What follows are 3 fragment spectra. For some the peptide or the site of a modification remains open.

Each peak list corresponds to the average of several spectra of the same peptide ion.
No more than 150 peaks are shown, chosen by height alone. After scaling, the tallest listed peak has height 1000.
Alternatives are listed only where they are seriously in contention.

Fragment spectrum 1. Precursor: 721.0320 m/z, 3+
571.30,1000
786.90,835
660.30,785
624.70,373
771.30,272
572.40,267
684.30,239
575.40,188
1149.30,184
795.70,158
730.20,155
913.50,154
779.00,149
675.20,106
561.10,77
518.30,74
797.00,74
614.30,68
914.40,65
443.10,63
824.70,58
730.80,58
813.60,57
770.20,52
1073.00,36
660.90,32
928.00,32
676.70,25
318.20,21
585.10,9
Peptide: M[+15.9949]AVAEC[+57.0215]IMNLVAASIPALDR, 0.85
PTMs: oxidation on M1 and carbamidomethylation on C6; Molecular formula: C91H157N25O29S3
Annotation: 571.30: y5 | 786.90: b15-H2O^2+ | 660.30: b12^2+ | 624.70: b11^2+ | 771.30: y7 | 572.40: y5 M+1 | 684.30: y6 | 575.40: b10^2+ | 1149.30: b10 | 795.70: b15^2+ | 730.20: b14-H2O^2+ | 913.50: y9 | 518.30: b5 | 914.40: y9 M+1 | 813.60: y15-H2O^2+ | 318.20: b3

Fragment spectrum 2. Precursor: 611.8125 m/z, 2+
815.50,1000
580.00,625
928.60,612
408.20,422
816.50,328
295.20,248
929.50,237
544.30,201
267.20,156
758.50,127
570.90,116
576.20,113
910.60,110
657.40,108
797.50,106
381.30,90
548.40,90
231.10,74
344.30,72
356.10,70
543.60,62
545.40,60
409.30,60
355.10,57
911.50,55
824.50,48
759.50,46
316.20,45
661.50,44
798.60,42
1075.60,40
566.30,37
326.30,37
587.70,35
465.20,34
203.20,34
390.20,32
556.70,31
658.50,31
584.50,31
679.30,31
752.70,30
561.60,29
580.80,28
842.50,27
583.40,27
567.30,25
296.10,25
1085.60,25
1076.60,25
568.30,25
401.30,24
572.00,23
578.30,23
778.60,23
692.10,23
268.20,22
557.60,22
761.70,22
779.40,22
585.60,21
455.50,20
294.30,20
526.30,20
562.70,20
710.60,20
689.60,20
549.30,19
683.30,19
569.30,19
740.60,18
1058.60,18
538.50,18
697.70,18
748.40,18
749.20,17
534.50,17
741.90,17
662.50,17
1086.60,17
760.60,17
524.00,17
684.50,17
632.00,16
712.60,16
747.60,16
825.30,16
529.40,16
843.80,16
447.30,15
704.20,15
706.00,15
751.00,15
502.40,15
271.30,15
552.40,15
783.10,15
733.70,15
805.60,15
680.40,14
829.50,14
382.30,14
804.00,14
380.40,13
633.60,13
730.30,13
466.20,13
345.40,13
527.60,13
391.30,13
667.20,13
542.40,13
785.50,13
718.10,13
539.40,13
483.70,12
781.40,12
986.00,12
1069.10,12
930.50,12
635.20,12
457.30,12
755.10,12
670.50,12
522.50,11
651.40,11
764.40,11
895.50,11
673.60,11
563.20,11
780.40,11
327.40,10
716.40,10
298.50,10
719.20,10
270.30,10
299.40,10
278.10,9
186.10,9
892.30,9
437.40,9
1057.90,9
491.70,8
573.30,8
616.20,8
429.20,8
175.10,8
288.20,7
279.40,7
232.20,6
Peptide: M[+15.9949]FLGTIYSFK, 0.50; M[+15.9949]FLGTLYSFK, 0.50
I/L variants: identical fragment masses.
Annotation for the leading candidate: 815.50: y7 | 928.60: y8 | 408.20: b3 | 816.50: y7 M+1 | 295.20: b2 | 544.30: y4 | 267.20: a2 | 758.50: y6 | 910.60: y8-H2O | 657.40: y5 | 797.50: y7-H2O | 381.30: y3 | 548.40: b5-H2O | 545.40: y4 M+1 | 409.30: b3 M+1 | 824.50: b7-H2O | 759.50: y6 M+1 | 661.50: b6-H2O | 798.60: y7-H2O M+1 | 1075.60: y9 | 566.30: b5 | 465.20: b4 | 390.20: b3-H2O | 658.50: y5 M+1 | 842.50: b7 | 1076.60: b9 | 549.30: b5-H2O M+1 | 662.50: b6-H2O M+1 | 382.30: y3 M+1 | 466.20: b4 M+1

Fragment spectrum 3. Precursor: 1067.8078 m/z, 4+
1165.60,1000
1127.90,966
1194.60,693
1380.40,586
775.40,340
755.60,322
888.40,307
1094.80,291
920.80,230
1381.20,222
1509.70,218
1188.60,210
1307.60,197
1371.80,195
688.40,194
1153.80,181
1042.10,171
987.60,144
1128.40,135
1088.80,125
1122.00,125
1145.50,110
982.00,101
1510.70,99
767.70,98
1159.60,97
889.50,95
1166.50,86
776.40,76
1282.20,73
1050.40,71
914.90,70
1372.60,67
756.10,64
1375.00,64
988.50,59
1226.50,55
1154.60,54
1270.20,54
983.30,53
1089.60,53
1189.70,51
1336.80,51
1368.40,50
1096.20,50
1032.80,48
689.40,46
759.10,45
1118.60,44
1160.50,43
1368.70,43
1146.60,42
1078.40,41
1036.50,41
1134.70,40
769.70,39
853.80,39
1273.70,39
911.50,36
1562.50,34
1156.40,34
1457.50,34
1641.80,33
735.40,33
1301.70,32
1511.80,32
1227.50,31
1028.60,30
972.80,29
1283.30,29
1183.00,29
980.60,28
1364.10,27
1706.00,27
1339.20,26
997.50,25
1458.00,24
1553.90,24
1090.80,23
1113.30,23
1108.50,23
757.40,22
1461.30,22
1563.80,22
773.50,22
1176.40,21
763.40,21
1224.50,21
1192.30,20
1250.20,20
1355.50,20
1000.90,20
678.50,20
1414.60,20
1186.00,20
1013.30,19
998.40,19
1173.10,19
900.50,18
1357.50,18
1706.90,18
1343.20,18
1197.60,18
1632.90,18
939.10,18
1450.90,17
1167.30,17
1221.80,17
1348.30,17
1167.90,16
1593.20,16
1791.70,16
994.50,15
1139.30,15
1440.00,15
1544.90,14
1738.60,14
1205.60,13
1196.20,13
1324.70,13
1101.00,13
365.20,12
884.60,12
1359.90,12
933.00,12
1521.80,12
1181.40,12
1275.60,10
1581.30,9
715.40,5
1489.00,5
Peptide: QAILQHKPVYIEIPTNM[+15.9949]ANQPC[+57.0215]PVPGPISAVISPEISDK, 0.90
PTMs: oxidation on M17 and carbamidomethylation on C22; Molecular formula: C190H307N49O58S2
Annotation: 1165.60: b32^3+ | 1127.90: b31^3+ | 1194.60: b33^3+ | 1380.40: b24^2+ | 775.40: y7 | 755.60: y15^2+ | 888.40: y8 | 1094.80: b30^3+ or y21-NH3^2+ | 920.80: b24^3+ | 1509.70: y15 | 1188.60: b33-H2O^3+ or b33-NH3^3+ | 1307.60: b36^3+ | 688.40: y6 | 1153.80: b20^2+ | 1042.10: b28^3+ | 987.60: y9 | 1145.50: y11 | 982.00: y19^2+ | 1510.70: y15 M+1 | 767.70: b13^2+ | 1159.60: b32-H2O^3+ or b32-NH3^3+ | 889.50: y8 M+1 | 776.40: y7 M+1 | 1282.20: b22^2+ | 988.50: y9 M+1 | 1368.40: y26^2+ | 689.40: y6 M+1 | 1146.60: y11 M+1 | 1562.50: b28^2+ | 1457.50: b26^2+ | 1706.00: y17 | 757.40: y7-H2O | 1706.90: y17 M+1

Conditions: The biological source of the sample is Schizosaccharomyces pombe. Precursor fragmentation: CID. The fragment scans are low resolution (about ±0.5 m/z).